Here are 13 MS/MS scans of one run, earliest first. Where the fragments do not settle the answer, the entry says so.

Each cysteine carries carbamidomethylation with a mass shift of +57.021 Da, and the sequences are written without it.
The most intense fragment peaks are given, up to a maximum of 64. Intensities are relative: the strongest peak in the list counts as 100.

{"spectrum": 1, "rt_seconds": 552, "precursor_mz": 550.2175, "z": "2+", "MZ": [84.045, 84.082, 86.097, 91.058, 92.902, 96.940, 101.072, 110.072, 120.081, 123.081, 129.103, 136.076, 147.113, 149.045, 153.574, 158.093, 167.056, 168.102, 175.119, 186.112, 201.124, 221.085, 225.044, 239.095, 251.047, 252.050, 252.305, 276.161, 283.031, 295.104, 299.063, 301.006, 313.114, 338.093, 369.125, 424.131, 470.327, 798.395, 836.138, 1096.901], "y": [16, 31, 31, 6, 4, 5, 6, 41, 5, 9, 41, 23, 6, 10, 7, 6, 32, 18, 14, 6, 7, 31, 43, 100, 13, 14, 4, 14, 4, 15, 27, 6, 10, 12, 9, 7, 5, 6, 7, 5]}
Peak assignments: none made
Peptide matches: no reliable match

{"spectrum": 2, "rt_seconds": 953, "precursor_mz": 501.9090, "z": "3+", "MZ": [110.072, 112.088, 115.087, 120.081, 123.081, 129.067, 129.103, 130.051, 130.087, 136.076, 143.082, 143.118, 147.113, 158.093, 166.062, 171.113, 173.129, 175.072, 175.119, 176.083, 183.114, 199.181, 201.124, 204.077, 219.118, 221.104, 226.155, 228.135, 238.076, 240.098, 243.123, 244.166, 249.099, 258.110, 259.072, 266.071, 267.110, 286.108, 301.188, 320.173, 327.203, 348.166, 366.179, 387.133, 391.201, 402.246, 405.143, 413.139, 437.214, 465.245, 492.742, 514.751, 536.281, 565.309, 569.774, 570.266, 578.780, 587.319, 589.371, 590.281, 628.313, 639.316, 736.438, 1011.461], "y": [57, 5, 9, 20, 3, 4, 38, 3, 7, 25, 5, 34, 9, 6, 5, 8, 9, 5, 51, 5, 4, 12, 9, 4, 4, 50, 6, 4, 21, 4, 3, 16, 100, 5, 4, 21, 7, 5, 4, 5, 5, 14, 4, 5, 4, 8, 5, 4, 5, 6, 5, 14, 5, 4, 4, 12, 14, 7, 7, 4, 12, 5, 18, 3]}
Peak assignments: b2 = 249.10, H immonium = 110.07, y1 = 175.12, a2 = 221.10, Y immonium = 136.08, F immonium = 120.08, b3 = 348.17, y9(2+) = 514.75, y10(2+) = 578.78, y11(2+) = 628.31, y10-17(2+) = 570.27, y1-17 = 158.09, R-17 immonium = 112.09, y3 = 437.21, a3 = 320.17, int GA = 129.07, int VQ = 228.14, y10-18(2+) = 569.77, y9-17 = 1011.46
Peptide matches:
- [Gln->pyro-Glu]-QHVQGAGSYRFDR [0.90]
Elemental formula: C65H94N22O20
Cleavages seen: 5 of 12
Another precursor seems to contribute: HEVVAQTVTFM[Oxidation]PK (3+, m/z 501.59): y1 = 147.11, y2 = 244.17, b2 = 267.11, b3 = 366.18, y3 = 391.20, b4 = 465.25, b5 = 536.28, y5 = 639.32

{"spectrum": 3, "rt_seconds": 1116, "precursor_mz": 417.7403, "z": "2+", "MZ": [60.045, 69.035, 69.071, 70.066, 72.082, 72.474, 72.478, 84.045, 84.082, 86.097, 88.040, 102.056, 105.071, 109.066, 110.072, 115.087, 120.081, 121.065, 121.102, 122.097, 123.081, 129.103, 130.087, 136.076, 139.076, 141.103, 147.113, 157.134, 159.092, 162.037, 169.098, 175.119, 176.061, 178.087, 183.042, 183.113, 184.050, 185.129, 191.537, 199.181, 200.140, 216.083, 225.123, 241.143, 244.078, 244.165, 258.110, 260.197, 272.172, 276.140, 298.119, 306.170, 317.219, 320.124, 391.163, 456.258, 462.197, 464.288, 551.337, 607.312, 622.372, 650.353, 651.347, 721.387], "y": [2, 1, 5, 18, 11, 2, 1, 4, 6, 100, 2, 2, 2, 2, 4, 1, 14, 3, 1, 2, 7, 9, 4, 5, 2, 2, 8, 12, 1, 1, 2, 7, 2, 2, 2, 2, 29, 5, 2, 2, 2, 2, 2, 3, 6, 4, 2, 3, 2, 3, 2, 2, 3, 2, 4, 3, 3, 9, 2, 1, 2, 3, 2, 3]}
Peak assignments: L/I immonium = 86.10, F immonium = 120.08, a2 = 157.13, y4 = 464.29, y1-18 = 129.10, y1 = 147.11, K-17 immonium = 84.08, b2 = 185.13, int ADFG = 391.16, y1-17 = 130.09, y3 = 317.22, y6 = 650.35, y7 = 721.39, y2 = 260.20, int DFG = 320.12, int AAD = 258.11, D immonium = 88.04
Peptide matches:
- IAADFGIK [0.99]
Elemental formula: C39H63N9O11
Cleavages seen: 6 of 7

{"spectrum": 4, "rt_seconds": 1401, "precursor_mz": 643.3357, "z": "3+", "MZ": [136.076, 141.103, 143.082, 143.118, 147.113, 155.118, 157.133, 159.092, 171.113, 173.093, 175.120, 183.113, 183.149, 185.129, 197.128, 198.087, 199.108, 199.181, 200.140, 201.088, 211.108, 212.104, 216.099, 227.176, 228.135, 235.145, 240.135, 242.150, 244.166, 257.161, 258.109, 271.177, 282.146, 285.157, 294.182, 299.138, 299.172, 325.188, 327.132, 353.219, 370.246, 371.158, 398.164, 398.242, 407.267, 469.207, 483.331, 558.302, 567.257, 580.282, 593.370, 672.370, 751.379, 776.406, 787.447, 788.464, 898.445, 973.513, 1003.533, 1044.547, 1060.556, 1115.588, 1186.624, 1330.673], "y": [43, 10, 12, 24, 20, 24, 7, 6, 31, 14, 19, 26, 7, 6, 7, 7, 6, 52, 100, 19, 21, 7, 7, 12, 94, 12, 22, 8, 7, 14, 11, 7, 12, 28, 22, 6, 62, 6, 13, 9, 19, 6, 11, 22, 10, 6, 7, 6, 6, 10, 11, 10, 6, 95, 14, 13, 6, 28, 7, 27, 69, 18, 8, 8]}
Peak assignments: a2 = 200.14, b2 = 228.14, b3 = 299.17, y9 = 973.51, y10 = 1044.55, y2 = 294.18, b4 = 398.24, b2-17 = 211.11, y1 = 147.11, a4 = 370.25, y11 = 1115.59, y7 = 787.45, b3-17 = 282.15, y5 = 593.37, int AEG = 258.11, y3 = 407.27, y14 = 1330.67, int AVA = 242.15, y12 = 1186.62, a3 = 271.18, int GSA = 216.10, int GSA-18 = 198.09, y11(2+) = 558.30
Peptide matches:
- NLAVAEGSAAAGEGHSVLFK [0.99]
Elemental formula: C84H134N24O28
Cleavages seen: 13 of 19

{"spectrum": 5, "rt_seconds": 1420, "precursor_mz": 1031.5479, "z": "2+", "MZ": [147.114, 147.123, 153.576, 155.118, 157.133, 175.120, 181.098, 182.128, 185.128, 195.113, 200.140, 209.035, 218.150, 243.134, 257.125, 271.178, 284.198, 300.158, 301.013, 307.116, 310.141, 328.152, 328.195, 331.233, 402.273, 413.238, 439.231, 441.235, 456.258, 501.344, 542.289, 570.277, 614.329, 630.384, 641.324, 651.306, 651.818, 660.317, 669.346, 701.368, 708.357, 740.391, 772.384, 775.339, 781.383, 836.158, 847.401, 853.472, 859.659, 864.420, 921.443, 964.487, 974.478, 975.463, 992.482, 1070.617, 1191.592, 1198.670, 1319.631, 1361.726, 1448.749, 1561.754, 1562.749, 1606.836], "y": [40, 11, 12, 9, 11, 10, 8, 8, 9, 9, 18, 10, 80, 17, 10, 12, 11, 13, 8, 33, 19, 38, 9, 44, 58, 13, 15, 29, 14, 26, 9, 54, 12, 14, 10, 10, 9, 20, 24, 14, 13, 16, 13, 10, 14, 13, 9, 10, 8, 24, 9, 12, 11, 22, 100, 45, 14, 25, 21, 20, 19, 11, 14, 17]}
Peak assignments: b11 = 992.48, y2 = 218.15, y4 = 402.27, int PTELE = 570.28, y10 = 1070.62, y3 = 331.23, y1 = 147.11, int PTE = 328.15, int PTEL = 441.24, y5 = 501.34, y12 = 1198.67, b9 = 864.42, int PTELEV = 669.35, b11-17 = 975.46, b14 = 1319.63, b14(2+) = 660.32, y13 = 1361.73, int PTE-18 = 310.14, y14 = 1448.75, b2 = 200.14, y16 = 1606.84, int EL = 243.13, b5-17 = 439.23, y6 = 630.38, b16(2+) = 781.38, b5 = 456.26, b8 = 701.37, b16 M+1 = 1562.75, int LEVA = 413.24, b16-18(2+) = 772.38, b15-17(2+) = 708.36, int EVA = 300.16, b7 = 614.33, b3 = 271.18, a11 = 964.49, b11-18 = 974.48, b16 = 1561.75, int VAL = 284.20, int AL-28 = 157.13, b14-18(2+) = 651.31, int AGQ = 257.13, b10 = 921.44, b4 = 328.20, int AL = 185.13, b9-17 = 847.40, b2-18 = 182.13
Peptide matches:
- KAAGQGTSYGAPTELEVALAK [0.99]
Elemental formula: C90H148N24O31
Cleavages seen: 16 of 20

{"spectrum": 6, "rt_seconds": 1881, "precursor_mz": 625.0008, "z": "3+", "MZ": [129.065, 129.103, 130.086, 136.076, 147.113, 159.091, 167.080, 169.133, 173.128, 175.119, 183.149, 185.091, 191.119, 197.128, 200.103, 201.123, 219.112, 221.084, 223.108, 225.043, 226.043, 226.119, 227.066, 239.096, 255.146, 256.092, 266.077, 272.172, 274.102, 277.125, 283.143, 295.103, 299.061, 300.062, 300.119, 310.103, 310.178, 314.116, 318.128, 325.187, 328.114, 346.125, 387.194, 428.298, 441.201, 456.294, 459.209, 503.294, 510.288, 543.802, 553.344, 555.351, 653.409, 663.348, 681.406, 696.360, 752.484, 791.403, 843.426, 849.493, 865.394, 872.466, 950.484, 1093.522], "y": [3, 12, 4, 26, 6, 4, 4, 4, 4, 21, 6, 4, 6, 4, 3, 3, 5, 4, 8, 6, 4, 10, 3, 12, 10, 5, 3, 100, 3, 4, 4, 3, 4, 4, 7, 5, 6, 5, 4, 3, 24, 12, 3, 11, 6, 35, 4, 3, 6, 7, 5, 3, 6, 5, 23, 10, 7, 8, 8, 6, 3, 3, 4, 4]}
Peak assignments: none made
Peptide matches: not identified

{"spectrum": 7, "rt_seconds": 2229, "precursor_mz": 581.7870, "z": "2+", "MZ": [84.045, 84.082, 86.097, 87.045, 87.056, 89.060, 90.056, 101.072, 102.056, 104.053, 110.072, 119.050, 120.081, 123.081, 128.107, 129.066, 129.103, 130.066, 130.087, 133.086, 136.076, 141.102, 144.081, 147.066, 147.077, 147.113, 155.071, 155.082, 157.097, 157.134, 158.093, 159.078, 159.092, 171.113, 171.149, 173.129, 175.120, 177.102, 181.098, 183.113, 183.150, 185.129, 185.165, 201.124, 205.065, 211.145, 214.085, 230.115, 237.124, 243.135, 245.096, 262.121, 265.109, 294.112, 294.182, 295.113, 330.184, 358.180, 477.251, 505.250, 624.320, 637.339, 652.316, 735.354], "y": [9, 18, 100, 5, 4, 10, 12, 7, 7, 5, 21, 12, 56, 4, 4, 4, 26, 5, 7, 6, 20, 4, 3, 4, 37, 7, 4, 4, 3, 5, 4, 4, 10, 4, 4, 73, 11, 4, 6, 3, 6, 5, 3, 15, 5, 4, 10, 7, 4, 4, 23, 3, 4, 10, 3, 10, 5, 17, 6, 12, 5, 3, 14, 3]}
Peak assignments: none made
Peptide matches: none found

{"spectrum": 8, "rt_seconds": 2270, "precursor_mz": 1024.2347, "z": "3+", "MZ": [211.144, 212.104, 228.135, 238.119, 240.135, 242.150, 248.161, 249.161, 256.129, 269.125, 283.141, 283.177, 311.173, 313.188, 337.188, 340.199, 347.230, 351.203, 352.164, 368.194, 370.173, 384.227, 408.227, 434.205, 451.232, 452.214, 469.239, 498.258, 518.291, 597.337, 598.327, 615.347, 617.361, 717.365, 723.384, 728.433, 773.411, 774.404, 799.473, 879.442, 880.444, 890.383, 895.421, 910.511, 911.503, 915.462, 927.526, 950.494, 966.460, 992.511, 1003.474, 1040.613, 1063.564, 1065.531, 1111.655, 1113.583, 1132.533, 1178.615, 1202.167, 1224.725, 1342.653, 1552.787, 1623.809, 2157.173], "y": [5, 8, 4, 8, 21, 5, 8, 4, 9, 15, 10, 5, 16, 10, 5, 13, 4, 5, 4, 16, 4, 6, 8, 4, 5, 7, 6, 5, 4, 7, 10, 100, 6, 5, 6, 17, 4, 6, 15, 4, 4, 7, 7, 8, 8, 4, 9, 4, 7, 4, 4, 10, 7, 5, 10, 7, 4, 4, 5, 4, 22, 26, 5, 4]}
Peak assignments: y6 = 615.35, b15-18 = 1552.79, y7 = 728.43, int PGNV = 368.19, y8 = 799.47, int PGN = 269.13, int ALQ = 313.19, y6-17 = 598.33, b3-18 = 283.14, y11 = 1111.66, y10 = 1040.61, int PAS = 256.13, y9 = 927.53, int NP = 212.10, int PAS-18 = 238.12, y2 = 248.16, y9-17 = 910.51, y6-18 = 597.34, b20-18(2+) = 1063.56, b5-17 = 452.21, int ALQA = 384.23, b5 = 469.24, int PASLE = 498.26, int LQ = 242.15, b5-18 = 451.23, int LP = 211.14, b10-18 = 950.49, int SNPA = 370.17, y5 = 518.29, y12 = 1224.73, y3 = 347.23, y20-17 = 2157.17, b17-17(2+) = 915.46, b9-17 = 880.44, int VAG = 228.14
Peptide matches:
- VSNPASLEVAGFRNQYLIALQALPGNVTK [0.90]
Elemental formula: C138H224N38O41
Cleavages seen: 11 of 28

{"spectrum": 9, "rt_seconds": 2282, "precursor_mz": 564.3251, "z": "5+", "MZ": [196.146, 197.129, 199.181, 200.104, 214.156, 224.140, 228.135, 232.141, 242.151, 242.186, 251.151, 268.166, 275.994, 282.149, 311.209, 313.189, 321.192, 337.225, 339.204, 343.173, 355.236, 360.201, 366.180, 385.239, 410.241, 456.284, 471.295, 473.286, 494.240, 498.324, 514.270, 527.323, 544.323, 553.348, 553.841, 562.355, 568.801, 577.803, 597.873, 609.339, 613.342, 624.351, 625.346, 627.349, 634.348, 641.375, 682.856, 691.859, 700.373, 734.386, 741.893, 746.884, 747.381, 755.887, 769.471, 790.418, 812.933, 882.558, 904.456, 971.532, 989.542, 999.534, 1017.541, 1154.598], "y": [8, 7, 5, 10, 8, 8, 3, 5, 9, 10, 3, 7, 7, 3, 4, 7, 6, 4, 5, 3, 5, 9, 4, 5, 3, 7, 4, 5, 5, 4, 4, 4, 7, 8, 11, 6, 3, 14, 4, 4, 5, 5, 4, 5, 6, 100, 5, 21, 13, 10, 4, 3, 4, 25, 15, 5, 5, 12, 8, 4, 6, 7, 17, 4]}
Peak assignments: y6 = 641.38, b12(2+) = 755.89, b11(2+) = 691.86, b8 = 1017.54, y7 = 769.47, b9(2+) = 577.80, y8 = 882.56, y10-17(2+) = 553.84, int AQ = 200.10, int LK = 242.19, int QL = 242.15, y3 = 360.20, b7 = 904.46, int QL-28 = 214.16, y5 = 544.32, int QLA = 313.19, b8-18 = 999.53, a8 = 989.54, y10(2+) = 562.36, y6(2+) = 321.19, b10(2+) = 634.35, y6-17 = 624.35, b11-18(2+) = 682.86, y7(2+) = 385.24, y2 = 232.14, int QLL = 355.24, int HLDQ = 494.24, b6 = 790.42, y4 = 473.29, b5 = 627.35, b5-18 = 609.34, y11(2+) = 597.87, y9(2+) = 498.32, b4 = 514.27, int HLD = 366.18, b10-18(2+) = 625.35, b9 = 1154.60, b12-17(2+) = 747.38, b12-18(2+) = 746.88, int PALQ = 410.24, int NI = 228.14, y3-17 = 343.17, b9-18(2+) = 568.80, int IH = 251.15
Peptide matches:
- ELRDIYNIHLDQLAQLLKPALQGR [0.99]
Elemental formula: C126H209N37O36
Cleavages seen: 19 of 23

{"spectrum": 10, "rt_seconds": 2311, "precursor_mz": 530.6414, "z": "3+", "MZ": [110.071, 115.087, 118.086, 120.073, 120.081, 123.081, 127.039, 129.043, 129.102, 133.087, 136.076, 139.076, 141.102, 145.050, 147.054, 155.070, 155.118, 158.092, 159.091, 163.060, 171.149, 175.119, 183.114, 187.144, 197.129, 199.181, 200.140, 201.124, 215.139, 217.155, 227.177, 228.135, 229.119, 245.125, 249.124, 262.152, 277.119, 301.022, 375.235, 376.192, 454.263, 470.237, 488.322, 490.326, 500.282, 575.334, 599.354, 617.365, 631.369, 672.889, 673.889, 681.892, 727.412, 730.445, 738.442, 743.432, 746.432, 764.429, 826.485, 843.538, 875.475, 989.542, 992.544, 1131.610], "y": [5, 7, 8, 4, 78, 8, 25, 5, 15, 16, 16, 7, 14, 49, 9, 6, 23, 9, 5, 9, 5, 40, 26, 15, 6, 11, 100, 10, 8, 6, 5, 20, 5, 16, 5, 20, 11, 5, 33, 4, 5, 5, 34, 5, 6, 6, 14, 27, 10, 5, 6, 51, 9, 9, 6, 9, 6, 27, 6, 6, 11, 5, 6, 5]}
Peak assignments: a2 = 200.14, F immonium = 120.08, y11(2+) = 681.89, y1 = 175.12, y4 = 488.32, y3 = 375.24, y5 = 617.37, y6 = 764.43, int LS-18 = 183.11, y2 = 262.15, b2 = 228.14, y2-17 = 245.13, int LT-28 = 187.14, y5-18 = 599.35, int IL-28 = 199.18, int FE = 277.12, y10(2+) = 631.37, int LS = 201.12, b6 = 727.41, y1-17 = 158.09, int LT = 215.14, y8 = 992.54, y12(2+) = 738.44, int LT-18 = 197.13, int TLRE = 500.28, b7 = 826.49, int FE-28 = 249.12, int EV = 229.12, y11-18(2+) = 672.89, int IL = 227.18, y9-17 = 1131.61
Peptide matches:
- NLTLREVFEILSR [0.99]
Elemental formula: C71H120N20O21
Cleavages seen: 11 of 12

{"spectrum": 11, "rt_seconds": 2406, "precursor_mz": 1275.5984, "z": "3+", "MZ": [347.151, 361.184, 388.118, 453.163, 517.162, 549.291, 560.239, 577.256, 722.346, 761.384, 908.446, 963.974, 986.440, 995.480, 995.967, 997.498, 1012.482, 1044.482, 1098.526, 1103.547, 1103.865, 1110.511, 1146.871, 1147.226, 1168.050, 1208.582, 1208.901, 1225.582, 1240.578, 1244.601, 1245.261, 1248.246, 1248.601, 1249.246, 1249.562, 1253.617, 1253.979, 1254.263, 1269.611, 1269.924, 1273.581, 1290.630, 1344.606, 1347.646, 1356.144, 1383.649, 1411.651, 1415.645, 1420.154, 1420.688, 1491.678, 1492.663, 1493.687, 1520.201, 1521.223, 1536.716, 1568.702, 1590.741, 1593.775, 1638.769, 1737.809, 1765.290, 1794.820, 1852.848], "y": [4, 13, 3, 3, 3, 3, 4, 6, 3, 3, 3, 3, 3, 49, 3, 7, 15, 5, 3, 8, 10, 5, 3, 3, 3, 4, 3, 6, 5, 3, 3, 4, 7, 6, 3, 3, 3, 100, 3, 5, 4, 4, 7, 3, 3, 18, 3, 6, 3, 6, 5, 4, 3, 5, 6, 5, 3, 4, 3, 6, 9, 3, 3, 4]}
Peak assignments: prec-64(3+) = 1254.26, y9 = 995.48, y3 = 361.18, y15 = 1737.81, y12 = 1344.61, y14 = 1638.77, b25(2+) = 1415.65, y5 = 577.26, b19(2+) = 1044.48, y28(2+) = 1520.20, y13 = 1491.68, y10 = 1110.51, prec-17(3+) = 1269.92, y11 = 1273.58, y24(2+) = 1290.63, y16 = 1852.85, y5-17 = 560.24, b4 = 517.16, y8 = 908.45, y7 = 761.38, b4-64 = 453.16, y26(2+) = 1420.15, y26-17(2+) = 1411.65, b3 = 388.12, y25(2+) = 1356.14, b8 = 986.44, b6-64 = 722.35, y25-17(2+) = 1347.65, prec-18(3+) = 1269.61, y17-18(2+) = 995.97
Peptide matches:
- [Gln->pyro-Glu]-QM[Oxidation]EEIRAEQMASATAGLRDVFFAYDSFAISEEGR [0.99]
Elemental formula: C165H250N44O57S2
Cleavages seen: 18 of 33

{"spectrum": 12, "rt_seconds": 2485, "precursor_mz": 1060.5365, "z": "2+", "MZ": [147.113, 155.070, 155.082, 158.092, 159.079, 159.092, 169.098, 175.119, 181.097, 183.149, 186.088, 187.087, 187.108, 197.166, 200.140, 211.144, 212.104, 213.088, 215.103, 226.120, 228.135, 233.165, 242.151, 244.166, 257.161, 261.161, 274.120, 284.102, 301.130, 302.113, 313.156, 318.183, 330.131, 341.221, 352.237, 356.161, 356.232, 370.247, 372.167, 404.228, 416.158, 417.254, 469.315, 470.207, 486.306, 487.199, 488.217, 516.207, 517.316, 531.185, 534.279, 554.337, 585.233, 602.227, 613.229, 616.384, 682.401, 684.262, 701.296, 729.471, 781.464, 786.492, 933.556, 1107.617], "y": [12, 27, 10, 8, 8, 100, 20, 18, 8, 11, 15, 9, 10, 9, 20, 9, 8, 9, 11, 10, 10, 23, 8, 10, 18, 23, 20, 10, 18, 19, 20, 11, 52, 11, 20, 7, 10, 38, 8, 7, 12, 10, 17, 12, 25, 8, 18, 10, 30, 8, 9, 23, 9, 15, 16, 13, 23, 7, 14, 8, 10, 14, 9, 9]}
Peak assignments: W immonium = 159.09, b3 = 330.13, int GAKL = 370.25, y6 = 682.40, y4 = 554.34, y2 = 313.16, a4 = 488.22, int GAK = 257.16, b5-17 = 613.23, b6 = 701.30, int DWN = 416.16, b2 = 215.10, int GFL = 318.18, int LVGA = 341.22, int VGAK = 356.23, a2 = 187.11, int GFLV = 417.25, b4 = 516.21, int VGA = 228.14, y7 = 781.46, int WNA = 372.17, int DWNA = 487.20, int DDWN = 531.19, b6-17 = 684.26
Peptide matches:
- VDDWNASSFGFLVGAKLFF [0.90]
Elemental formula: C103H142N22O27
Cleavages seen: 8 of 18

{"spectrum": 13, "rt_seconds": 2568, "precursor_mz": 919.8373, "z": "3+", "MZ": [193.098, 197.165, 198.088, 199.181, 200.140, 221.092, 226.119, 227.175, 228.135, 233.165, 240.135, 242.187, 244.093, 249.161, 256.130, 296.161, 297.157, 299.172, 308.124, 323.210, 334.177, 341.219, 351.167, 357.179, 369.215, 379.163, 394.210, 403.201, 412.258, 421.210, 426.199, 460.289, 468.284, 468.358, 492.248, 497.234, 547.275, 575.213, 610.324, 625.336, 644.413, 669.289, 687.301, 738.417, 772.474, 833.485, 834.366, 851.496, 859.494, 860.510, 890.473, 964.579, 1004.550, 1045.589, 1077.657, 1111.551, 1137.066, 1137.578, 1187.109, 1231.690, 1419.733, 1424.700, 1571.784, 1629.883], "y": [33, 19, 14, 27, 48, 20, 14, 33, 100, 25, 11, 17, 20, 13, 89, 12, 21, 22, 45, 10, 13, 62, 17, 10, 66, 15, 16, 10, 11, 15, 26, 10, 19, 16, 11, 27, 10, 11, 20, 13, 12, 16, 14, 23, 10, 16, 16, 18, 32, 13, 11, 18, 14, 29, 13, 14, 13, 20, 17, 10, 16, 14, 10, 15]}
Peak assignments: none made
Peptide matches: unknown

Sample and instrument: Species of origin: Nitrospira moscoviensis. The digestion used trypsin. MS used: Q Exactive.